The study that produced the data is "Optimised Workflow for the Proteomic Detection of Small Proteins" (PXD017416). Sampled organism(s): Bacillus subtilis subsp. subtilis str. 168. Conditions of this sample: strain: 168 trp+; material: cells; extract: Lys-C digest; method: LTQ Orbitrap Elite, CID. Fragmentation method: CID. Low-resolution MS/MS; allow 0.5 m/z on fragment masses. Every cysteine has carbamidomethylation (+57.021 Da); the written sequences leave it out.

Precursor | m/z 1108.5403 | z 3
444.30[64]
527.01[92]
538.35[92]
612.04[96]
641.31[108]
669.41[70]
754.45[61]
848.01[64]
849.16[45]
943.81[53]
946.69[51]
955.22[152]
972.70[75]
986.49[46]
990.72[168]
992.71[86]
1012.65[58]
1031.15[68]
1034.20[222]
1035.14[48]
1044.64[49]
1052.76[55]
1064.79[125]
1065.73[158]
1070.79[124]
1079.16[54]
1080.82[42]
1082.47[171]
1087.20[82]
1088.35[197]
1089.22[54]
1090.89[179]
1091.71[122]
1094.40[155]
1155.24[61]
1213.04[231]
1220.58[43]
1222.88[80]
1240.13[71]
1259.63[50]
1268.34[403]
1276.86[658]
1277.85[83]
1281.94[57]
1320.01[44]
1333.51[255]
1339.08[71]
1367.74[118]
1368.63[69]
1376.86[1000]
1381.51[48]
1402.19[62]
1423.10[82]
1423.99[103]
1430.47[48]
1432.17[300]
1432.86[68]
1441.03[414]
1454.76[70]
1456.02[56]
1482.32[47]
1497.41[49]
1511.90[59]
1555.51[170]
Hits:
1. [+43.0058]-ATDLQSIQDEISALTDEIDGISNRTEFNGK, probability 0.60
Measured neutral mass: 3322.599 Da
Interpreted peaks:
y9^2 527.01
y11^2 612.04
y12^2 669.41
y15^2 848.01
y17^2 955.22
y18^2 990.72
y19^2 1034.20
y20^2 1090.89
y21^2 1155.24
y22^2 1213.04
y23^2 1276.86
y24^2 1333.51
y25^2 1376.86
y26^2 1441.03
y27^2 1497.41
y29^3 1070.79
b4 444.30
b26^2 1430.47
y25-18^2 1367.74
b6-18 641.31
b7-18 754.45
y26-18^2 or y26-17^2 1432.17